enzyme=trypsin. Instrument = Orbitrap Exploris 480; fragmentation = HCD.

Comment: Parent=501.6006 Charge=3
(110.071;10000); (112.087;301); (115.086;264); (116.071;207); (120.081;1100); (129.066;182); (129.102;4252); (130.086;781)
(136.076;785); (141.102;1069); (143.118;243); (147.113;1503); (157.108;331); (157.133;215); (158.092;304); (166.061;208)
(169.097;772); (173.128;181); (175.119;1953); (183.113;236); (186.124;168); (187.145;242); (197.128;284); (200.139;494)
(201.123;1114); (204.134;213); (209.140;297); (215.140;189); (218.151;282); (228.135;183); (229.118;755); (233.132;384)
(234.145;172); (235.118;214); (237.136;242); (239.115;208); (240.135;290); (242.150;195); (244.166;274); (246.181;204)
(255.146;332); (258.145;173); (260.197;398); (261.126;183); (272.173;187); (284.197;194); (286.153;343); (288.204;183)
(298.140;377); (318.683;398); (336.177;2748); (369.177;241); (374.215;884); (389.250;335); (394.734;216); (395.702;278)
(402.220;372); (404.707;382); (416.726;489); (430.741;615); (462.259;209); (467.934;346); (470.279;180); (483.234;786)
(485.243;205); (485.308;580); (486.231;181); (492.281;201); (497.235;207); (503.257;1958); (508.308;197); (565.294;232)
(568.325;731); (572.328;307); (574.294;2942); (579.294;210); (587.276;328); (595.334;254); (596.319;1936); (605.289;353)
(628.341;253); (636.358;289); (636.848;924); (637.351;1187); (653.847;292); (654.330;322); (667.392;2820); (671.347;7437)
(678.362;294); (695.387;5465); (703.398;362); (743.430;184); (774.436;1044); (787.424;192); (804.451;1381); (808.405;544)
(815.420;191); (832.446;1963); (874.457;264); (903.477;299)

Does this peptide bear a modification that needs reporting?
No modification to report.

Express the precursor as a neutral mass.
First m/z − 1.00728, then × 3: 1501.780 Da.

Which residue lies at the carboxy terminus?
Arginine [R].

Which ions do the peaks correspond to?
110.071 is H immonium | 112.087 is R-NH3 immonium | 136.076 is Y immonium | 141.102 is internal-PA-CO | 157.108 is y1-H2O+ | 158.092 is y1-NH3+ | 169.097 is internal-PA | 175.119 is y1+ | 209.140 is internal-VH-CO | 235.118 is internal-HP | 237.136 is internal-VH | 286.153 is y2-NH3+ | 298.140 is internal-PAE | 336.177 is y6++ | 369.177 is internal-PAEA | 374.215 is y3+ | 395.702 is y7-H2O++ | 404.707 is y7++ | 416.726 is b6++ | 483.234 is b3+ | 485.243 is y4-H2O+ | 486.231 is y4-NH3+ | 497.235 is internal-PAEAQ | 503.257 is y4+ | 565.294 is b9++ | 568.325 is a4+ | 574.294 is y5+ | 579.294 is b4-NH3+ | 596.319 is b4+ | 667.392 is a5+ | 671.347 is y6+ | 678.362 is b5-NH3+ | 695.387 is b5+ | 804.451 is a6+ | 808.405 is y7+ | 815.420 is b6-NH3+ | 832.446 is b6+

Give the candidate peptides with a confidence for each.
RYYIVHPAEAQR
Confidence: 99%

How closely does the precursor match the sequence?
Calculated m/z: 501.6003; error: +0.6 ppm.